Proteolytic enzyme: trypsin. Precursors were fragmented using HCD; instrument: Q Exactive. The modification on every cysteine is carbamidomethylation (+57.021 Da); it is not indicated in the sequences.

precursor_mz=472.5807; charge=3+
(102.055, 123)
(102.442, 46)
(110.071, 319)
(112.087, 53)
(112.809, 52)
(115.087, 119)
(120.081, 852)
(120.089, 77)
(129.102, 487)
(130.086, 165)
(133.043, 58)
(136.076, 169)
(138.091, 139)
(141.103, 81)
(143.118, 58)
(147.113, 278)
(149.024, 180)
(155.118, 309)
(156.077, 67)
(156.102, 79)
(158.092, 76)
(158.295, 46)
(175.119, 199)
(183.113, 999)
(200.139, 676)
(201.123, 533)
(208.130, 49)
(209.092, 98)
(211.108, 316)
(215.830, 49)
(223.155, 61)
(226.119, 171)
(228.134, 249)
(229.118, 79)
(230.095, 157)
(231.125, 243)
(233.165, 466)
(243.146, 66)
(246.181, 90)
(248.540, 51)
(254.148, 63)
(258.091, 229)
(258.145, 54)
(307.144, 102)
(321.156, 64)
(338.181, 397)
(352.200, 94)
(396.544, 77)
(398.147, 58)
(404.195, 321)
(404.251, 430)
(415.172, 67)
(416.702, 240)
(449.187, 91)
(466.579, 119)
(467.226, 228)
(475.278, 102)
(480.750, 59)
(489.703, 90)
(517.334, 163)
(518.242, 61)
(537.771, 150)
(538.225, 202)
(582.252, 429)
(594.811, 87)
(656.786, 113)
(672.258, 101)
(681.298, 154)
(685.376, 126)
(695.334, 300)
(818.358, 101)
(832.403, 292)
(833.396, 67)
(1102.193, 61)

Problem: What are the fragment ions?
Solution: 175.119 = y1 +R; 338.181 = y2 +Y; 467.226 = y3 +E; 582.252 = y4 +D; 695.334 = y5 +I; 832.403 = y6 +H; 416.702 = y6^2; 480.750 = y7^2 +K; 537.771 = y8^2 +N; 396.544 = y9^3 +L; 229.118 = b2 +EV; 158.092 = y1-17; 321.156 = y2-17; 211.108 = b2-18; 352.200 = b6-18^2; 102.055 = a1; 201.123 = a2; 466.579 = precursor-18^3; 110.071 = imm. H; 112.087 = imm. R-17; 136.076 = imm. Y

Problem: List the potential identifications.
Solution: EVLNKHIDEYR [secure]